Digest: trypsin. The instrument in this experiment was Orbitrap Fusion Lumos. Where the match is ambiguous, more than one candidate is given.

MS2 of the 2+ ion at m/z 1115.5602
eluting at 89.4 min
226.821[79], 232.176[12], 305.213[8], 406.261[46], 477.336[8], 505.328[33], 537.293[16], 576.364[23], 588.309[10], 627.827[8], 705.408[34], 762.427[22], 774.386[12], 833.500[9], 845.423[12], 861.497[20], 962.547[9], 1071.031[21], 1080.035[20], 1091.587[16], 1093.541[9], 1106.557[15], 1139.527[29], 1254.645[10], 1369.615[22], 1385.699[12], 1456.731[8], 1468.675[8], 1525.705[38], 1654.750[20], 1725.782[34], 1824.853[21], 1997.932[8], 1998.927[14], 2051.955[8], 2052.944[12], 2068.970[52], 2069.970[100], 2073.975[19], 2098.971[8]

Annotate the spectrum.
y5 588.31 | y6 +W 774.39 | y7 +A 845.42 | y9 +YM 1139.53 | y11 +TE 1369.62 | y12 +V 1468.68 | y13 +G 1525.71 | y14 +E 1654.75 | y15 +A 1725.78 | y16 +V 1824.85 | b1 +(tmtpro)-T 406.26 | b2 +V 505.33 | b3 +A 576.36 | b4 +E 705.41 | b5 +G 762.43 | b6 +V 861.50 | b7 +T 962.55 | b8 +E 1091.59 | b9 +Y 1254.65 | b10 +M 1385.70 | b11 +A 1456.73 | b16++ 1071.03 | a2 477.34 | a6 833.50 | prec-H2O++ 1106.56 | whole tag 305.21

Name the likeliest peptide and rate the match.
- (tmtpro)-TVAEGVTEYMAWLNRDA	99%

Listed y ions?
y5, y6, y7, y9, y11, y12, y13, y14, y15 and y16.

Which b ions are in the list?
b1, b2, b3, b4, b5, b6, b7, b8, b9, b10, b11 and b16.

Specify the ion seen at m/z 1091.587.
The signal at m/z 1091.587 is annotated b8: the first 8 residues (TVAEGVTE), charge 1+.

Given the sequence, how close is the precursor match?
The computed m/z is 1115.5603; the error is therefore -0.1 ppm.